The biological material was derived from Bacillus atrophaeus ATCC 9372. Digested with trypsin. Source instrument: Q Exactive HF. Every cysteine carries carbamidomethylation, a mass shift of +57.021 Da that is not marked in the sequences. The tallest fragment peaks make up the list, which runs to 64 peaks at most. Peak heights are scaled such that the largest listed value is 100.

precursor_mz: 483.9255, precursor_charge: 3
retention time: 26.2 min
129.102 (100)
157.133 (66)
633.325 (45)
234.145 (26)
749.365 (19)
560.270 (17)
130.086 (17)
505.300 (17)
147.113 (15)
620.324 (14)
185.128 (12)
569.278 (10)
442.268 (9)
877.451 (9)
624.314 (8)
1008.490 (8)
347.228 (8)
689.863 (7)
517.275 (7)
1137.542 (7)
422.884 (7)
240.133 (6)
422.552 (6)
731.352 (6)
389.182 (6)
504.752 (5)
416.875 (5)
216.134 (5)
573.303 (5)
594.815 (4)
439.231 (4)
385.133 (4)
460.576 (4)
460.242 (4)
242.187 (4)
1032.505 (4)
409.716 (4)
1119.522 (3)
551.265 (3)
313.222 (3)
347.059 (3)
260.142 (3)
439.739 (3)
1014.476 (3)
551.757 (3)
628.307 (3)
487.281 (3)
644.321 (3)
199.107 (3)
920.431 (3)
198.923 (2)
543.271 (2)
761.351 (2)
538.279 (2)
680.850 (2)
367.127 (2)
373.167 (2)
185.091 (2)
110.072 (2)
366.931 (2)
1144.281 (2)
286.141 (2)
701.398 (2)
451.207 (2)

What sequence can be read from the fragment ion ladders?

Precursor: m/z 483.9255; charge: 3+; neutral mass: 1448.755 Da.

y series (read from the C-terminus; start 19.018, water plus a proton):
y1 147.113: +128.095 = K
y2 234.145: +87.032 = S
y3 347.228: +113.083 = L/I
y5 505.300: +158.072 = a gap that fits A + S, or G + T (order open)
y6 620.324: +115.024 = D
y7 749.365: +129.041 = E
y8 877.451: +128.086 = K
y9 1008.490: +131.039 = M
y10 1137.542: +129.052 = E
Last y -> MH+ (whole peptide): 312.22 = possibly R + R

b series from the N-terminal end, starting value H+ (1.007):
b2 185.128: +184.121 = a gap that fits A + L/I (order open)
b3 313.222: +128.094 = K
b4 442.268: +129.046 = E
b5 573.303: +131.035 = M
b6 701.398: +128.095 = K

So far the sequence reads [184.121]KEMKED[158.072]LSK, with masses in place of the unread parts. Leu and Ile weigh the same, so both are written L.

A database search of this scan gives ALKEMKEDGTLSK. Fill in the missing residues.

The gap of 184.121 is AL, calculated 184.121.
The gap of 158.072 is GT, calculated 158.069.
Its calculated mass is 1448.754 Da, and the precursor gives 1448.755.

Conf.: very high, 99%
Peak assignments:
- 147.11: y1
- 234.15: y2
- 347.23: y3
- 505.30: y5
- 620.32: y6
- 749.37: y7
- 877.45: y8
- 439.23: y8++
- 1008.49: y9
- 504.75: y9++
- 1137.54: y10
- 569.28: y10++
- 633.33: y11++
- 422.55: y11+++
- 689.86: y12++
- 460.24: y12+++
- 185.13: b2
- 313.22: b3
- 442.27: b4
- 573.30: b5
- 701.40: b6
- 129.10: y1-H2O
- 130.09: y1-NH3
- 216.13: y2-H2O
- 487.28: y5-H2O
- 731.35: y7-H2O
- 1119.52: y10-H2O
- 560.27: y10-H2O++
- 624.31: y11-H2O++
- 680.85: y12-H2O++
- 543.27: b10-H2O++
- 157.13: a2
- 242.19: internal LK
- 260.14: internal MK
- 373.17: internal KED
- 389.18: internal KEM
- 517.28: internal KEMK
- 422.88: y11+++ M+1
- 460.58: y12+++ M+1